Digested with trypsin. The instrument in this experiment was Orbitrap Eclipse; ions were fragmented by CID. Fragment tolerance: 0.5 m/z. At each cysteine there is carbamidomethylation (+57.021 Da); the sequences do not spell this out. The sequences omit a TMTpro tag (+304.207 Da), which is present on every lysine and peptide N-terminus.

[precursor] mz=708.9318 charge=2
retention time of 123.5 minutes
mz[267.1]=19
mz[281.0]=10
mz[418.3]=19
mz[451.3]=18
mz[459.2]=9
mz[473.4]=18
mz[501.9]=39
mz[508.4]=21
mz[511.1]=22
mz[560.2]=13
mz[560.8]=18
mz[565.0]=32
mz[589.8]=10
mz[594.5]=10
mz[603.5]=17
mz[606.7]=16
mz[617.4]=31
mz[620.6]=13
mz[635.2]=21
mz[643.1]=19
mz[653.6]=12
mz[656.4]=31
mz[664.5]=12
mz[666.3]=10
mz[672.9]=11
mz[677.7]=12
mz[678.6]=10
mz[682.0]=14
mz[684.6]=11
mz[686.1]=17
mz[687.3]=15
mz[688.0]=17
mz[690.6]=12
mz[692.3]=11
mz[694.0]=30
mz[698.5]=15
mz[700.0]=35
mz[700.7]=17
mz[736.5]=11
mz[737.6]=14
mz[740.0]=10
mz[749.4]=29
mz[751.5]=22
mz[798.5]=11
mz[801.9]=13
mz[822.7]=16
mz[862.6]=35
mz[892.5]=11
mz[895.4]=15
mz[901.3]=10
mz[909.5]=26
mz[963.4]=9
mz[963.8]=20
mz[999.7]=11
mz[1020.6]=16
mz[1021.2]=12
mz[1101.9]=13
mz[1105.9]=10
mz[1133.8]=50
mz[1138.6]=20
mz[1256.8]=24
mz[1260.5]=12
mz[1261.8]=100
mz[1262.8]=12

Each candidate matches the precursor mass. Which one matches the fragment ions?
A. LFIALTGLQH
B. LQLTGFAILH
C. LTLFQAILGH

It is A, LFIALTGLQH. Match counts for b and y ions: 10 for A, 3 for B and 3 for C.

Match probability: 99%
Ions assigned: 267.1 = y2-NH3, 418.3 = b1, 700.0 = p-H2O^2, 749.4 = b4, 862.6 = b5, 999.7 = y9, 1020.6 = b7, 1133.8 = b8, 1261.8 = b9, 1262.8 = b9+i